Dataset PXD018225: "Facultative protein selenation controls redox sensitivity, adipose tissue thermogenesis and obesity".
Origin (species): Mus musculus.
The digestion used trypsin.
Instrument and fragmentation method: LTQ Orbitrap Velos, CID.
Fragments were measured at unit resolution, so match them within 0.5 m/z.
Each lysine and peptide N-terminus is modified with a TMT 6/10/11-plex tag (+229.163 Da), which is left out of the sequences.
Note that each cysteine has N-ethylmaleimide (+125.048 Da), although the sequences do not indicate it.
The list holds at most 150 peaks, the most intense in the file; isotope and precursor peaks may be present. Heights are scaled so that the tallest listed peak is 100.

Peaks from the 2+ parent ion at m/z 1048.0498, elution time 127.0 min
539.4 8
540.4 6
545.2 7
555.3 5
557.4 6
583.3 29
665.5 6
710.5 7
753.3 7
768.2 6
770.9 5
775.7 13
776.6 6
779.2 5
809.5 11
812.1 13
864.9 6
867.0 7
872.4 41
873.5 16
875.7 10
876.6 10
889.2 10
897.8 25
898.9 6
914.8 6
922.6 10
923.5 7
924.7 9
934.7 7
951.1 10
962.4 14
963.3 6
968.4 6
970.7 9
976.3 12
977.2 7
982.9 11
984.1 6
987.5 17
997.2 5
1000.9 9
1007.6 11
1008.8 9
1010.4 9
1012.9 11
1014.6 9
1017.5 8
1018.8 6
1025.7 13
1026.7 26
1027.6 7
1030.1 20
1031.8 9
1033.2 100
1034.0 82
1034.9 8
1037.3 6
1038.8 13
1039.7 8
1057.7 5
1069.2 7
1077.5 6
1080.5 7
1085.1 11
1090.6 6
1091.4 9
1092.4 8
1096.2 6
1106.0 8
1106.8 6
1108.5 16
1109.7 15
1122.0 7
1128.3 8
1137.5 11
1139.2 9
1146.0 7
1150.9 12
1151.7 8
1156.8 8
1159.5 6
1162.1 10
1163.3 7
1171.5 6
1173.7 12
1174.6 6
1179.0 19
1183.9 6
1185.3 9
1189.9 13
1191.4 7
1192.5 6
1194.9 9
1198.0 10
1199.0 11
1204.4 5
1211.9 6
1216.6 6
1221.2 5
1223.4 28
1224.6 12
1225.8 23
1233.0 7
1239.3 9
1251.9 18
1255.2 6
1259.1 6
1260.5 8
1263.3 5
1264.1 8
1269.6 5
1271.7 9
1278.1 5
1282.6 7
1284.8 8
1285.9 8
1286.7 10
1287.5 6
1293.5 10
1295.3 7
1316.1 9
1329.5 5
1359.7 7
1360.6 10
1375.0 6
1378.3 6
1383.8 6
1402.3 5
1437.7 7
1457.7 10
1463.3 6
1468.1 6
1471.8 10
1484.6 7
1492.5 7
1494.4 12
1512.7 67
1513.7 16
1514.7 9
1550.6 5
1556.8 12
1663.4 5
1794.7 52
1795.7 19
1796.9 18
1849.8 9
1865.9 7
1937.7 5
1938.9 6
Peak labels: 545.2 (y4), 872.4 (y7 +TLL), 987.5 (y8 +D), 1286.7 (y10 +LW), 1512.7 (y12 +PE), 1794.7 (y15 +PGQ), 583.3 (b4), 809.5 (b6 +PE), 922.6 (b7 +L), 1108.5 (b8 +W), 1437.7 (b11 +DTL), 1269.6 (y10-NH3), 1090.6 (b8-H2O), 555.3 (a4), 873.5 (y7 iso1), 923.5 (b7 iso1), 1287.5 (y10 iso1), 1513.7 (y12 iso1), 1795.7 (y15 iso1)
Hits: {"APGQPELWDTLLAACR": "99%"}
Elemental formula: C91[13C]4H148N23[15N]O27S
Theoretical neutral mass: 2094.0771 Da
Explained intensity: 21%
Bonds covered: 8 of 15
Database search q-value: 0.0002